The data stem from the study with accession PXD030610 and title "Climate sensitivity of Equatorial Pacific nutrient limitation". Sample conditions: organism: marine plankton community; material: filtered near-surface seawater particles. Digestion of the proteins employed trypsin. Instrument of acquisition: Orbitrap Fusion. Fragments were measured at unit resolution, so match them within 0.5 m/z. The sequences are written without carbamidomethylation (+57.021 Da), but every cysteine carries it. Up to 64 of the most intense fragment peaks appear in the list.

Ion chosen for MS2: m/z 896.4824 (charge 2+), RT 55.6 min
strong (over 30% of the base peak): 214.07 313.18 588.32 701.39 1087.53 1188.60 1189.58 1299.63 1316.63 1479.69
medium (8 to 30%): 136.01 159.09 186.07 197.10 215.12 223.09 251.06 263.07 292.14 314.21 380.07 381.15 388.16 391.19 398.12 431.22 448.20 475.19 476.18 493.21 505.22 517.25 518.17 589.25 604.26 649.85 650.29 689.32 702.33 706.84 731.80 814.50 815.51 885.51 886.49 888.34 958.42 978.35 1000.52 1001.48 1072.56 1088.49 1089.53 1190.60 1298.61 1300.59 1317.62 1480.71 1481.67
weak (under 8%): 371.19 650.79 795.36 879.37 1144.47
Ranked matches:
#1 VNVYQTSDAILAEQLK [very strong, 99%]
Molecular formula: C79H130N20O27; Theoretical neutral mass: 1790.9414 Da; Explained intensity: 73%; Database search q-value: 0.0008; Neutral mass: 1790.950 Da
Ions assigned: immonium Y at 136.01, a2 at 186.07, b2-NH3 at 197.10, b2 at 214.07, b3 at 313.18, y3-NH3 at 371.19, y3 at 388.16, a4 at 448.20, b4 at 476.18, y4 at 517.25, y5 at 588.32, y5 isotope at 589.25, b5 at 604.26, y6 at 701.39, y6 isotope at 702.33, y7 at 814.50, y7 isotope at 815.51, a8 at 879.37, y8 at 885.51, y8 isotope at 886.49, b9 at 978.35, y9 at 1000.52, y9 isotope at 1001.48, y10 at 1087.53, y10 isotope at 1088.49, y11 at 1188.60, y11 isotope at 1189.58, y12-H2O at 1298.61, y12-NH3 at 1299.63, y12-NH3 isotope at 1300.59, y12 at 1316.63, y12 isotope at 1317.62, y13 at 1479.69, y13 isotope at 1480.71